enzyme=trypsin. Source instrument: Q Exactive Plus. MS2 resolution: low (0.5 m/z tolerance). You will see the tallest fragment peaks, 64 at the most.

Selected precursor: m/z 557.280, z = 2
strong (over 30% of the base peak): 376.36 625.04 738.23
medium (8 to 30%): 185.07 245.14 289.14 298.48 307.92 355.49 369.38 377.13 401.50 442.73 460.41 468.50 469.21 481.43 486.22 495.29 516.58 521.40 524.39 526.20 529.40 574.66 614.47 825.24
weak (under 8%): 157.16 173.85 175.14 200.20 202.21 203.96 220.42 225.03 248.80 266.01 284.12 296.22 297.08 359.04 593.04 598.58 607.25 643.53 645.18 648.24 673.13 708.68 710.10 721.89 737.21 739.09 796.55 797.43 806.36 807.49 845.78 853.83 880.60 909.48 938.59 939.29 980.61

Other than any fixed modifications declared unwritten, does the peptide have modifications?
Yes. To be listed: cyclisation to pyroglutamate on the N-terminus.

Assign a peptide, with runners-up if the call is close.
[Gln->pyro-Glu]-QIDEVGLSNR
Confidence in the match: 0.99

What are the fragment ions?
y1 (175.14), b2 (225.03), y2 (289.14), y3-NH3 (359.04), y3 (376.36), b4 (469.21), b6-H2O (607.25), b6 (625.04), y6 (645.18), b7 (738.23), b7 isotope (739.09), b8 (825.24), b9 (939.29)

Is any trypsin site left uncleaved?
None were missed.

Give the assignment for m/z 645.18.
The peak at m/z 645.18 comes from y6, that is, the last 6 residues (VGLSNR), charge 1+.